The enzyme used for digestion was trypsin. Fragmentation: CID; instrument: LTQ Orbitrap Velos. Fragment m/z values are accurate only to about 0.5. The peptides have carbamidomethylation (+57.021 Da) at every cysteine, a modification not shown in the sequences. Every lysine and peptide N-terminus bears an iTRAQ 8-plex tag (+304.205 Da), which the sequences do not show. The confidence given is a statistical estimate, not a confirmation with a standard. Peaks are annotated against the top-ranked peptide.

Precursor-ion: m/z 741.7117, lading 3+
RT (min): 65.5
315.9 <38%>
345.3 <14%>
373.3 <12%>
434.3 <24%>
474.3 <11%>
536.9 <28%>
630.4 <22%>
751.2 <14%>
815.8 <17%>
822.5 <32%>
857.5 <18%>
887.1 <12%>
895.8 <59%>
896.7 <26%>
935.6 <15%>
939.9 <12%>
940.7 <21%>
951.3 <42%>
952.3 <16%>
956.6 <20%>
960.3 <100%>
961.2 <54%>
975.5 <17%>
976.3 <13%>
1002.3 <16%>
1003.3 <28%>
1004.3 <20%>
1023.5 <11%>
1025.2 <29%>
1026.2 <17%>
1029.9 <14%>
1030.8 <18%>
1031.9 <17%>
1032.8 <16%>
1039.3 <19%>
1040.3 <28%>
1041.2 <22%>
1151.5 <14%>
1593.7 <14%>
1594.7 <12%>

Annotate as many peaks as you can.
y(3) +AVR (345.3) | y(4) +E (474.3) | y(5) +R (630.4) | y(5)^2 (315.9) | y(6)^2 +D (373.3) | y(9)^2 +VVE (536.9) | y(13)^2 (751.2) | y(14)^2 +E (815.8) | y(15)^2 +C (895.8) | b(1) +E (434.3) | b(4) +CEV (822.5) | b(5) +L (935.6) | b(7) +SE (1151.5) | b(11) (1593.7) | b(13)^2 +RE (939.9) | b(14)^2 +A (975.5) | b(15)^2 +V (1025.2) | y(7)-NH3 (857.5) | y(8)-NH3 (956.6) | b(11) M+1 (1594.7)

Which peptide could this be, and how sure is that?
ECEVLSEVVEDREAVR - firm

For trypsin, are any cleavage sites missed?
1 missed, following R12.

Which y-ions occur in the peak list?
y3, y4, y5, y6, y9, y13, y14 and y15.

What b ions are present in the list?
b1, b4, b5, b7, b11, b13, b14 and b15.